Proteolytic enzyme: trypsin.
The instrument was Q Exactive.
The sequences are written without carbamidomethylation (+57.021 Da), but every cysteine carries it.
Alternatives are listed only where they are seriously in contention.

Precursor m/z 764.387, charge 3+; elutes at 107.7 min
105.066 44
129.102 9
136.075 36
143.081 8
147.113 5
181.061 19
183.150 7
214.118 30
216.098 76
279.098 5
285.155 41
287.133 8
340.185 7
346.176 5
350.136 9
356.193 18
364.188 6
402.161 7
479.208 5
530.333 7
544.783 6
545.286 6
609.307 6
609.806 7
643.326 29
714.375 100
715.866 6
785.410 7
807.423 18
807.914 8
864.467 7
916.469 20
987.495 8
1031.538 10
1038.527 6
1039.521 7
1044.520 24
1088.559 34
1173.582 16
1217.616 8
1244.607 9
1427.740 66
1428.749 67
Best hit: SQADYISVPIEGPYKPAHYR (highly likely, 90%)
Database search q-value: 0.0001
Precursor neutral mass: 2290.139 Da
Stretches of unproven order: S1-Q2, Y5-I6, S7-V8, P9-I10, P13-K15, P16-R20
What each peak is:
mz,ion
136.075,immonium Y
216.098,b2
279.098,internal DY
287.133,b3
340.185,internal PIE
346.176,internal YIS-18
350.136,internal ADY
364.188,internal YIS
402.161,b4
544.783,y9^2
545.286,y9^2 iso1
609.307,y10^2
609.806,y10^2 iso1
643.326,y5
714.375,y12^2
807.423,y14^2
1031.538,y8
1038.527,y18^2
1088.559,y9
1217.616,y10
1427.740,y12
1428.749,y12 iso1